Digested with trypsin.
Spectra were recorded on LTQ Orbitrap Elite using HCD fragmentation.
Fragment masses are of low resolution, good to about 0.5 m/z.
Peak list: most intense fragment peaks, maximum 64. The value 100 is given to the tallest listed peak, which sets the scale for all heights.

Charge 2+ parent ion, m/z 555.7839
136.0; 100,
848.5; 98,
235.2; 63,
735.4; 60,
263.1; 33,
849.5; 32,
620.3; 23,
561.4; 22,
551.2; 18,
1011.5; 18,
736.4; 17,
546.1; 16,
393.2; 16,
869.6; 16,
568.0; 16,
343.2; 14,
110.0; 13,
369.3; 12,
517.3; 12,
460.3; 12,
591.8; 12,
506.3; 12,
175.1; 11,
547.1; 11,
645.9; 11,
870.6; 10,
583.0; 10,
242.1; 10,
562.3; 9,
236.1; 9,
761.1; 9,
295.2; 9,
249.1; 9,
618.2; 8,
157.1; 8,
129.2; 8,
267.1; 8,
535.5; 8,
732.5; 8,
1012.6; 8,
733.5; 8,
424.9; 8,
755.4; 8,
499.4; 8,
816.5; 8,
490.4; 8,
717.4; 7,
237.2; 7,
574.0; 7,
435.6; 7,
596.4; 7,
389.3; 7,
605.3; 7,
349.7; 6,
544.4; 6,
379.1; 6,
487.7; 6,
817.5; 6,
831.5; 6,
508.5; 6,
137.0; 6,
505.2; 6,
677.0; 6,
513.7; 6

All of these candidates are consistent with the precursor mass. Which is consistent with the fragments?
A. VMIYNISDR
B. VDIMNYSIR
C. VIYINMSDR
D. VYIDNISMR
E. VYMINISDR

Answer: D

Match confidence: almost certain
Fragment assignments: 136.0 (imm(Y)), 848.5 (y7), 235.2 (a2), 735.4 (y6), 263.1 (b2), 849.5 (y7 iso1), 620.3 (y5), 1011.5 (y8), 736.4 (y6 iso1), 393.2 (y3), 506.3 (y4), 175.1 (y1), 157.1 (y1-H2O), 1012.6 (y8 iso1), 424.9 (y7(2+)), 717.4 (y6-H2O), 605.3 (b5), 831.5 (y7-NH3)